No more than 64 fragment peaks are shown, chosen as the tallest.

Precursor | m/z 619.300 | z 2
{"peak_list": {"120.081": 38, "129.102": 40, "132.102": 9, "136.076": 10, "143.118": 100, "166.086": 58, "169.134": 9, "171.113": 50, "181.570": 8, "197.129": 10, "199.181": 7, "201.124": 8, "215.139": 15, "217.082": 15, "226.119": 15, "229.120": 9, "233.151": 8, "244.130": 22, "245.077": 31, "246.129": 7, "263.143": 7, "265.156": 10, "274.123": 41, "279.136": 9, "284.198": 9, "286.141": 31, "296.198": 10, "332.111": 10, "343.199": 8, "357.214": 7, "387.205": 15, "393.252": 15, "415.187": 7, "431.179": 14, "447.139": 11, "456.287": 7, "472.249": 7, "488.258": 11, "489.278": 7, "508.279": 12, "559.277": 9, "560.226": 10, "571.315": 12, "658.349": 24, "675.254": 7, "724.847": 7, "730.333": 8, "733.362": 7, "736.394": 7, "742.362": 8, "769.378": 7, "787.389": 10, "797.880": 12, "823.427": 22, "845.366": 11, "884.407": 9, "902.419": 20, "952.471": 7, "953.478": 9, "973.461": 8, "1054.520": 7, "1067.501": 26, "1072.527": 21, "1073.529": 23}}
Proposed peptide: GLDESDLDKVF (near certain)
Modifications: none
Molecular formula: C54H84N12O21
Intensity explained: 60%
Source protein: 2-oxoglutarate dehydrogenase complex component E1 (OGDH, Q02218)
Species: Homo sapiens
Observed mass: 1236.585 Da
Order not fixed by the main ion series: G1-L2, D6-L7
Fragment matches:
- y1+, 166.086
- y2+, 265.156
- y3+, 393.252
- y4+, 508.279
- y6+, 736.394
- y7+, 823.427
- y8+, 952.471
- y9+, 1067.501
- b2+, 171.113
- b3+, 286.141
- b4+, 415.187
- b7+, 730.333
- b8+, 845.366
- b9+, 973.461
- b10+, 1072.527
- b10-H2O+, 1054.520
- a2+, 143.118
- internal LD-CO, 201.124
- internal ES, 217.082
- internal LD, 229.120
- internal DK, 244.130
- internal DE, 245.077
- internal DES, 332.111
- internal DKV, 343.199
- internal LDK, 357.214
- internal SDLD, 431.179
- internal DESD, 447.139
- internal LDKV, 456.287
- imm F, 120.081
- b10+ M+1, 1073.529

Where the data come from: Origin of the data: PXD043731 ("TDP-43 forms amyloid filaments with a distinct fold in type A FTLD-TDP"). Source species: Homo sapiens. The proteins had been digested by chymotrypsin. These are HCD spectra acquired on Orbitrap Eclipse.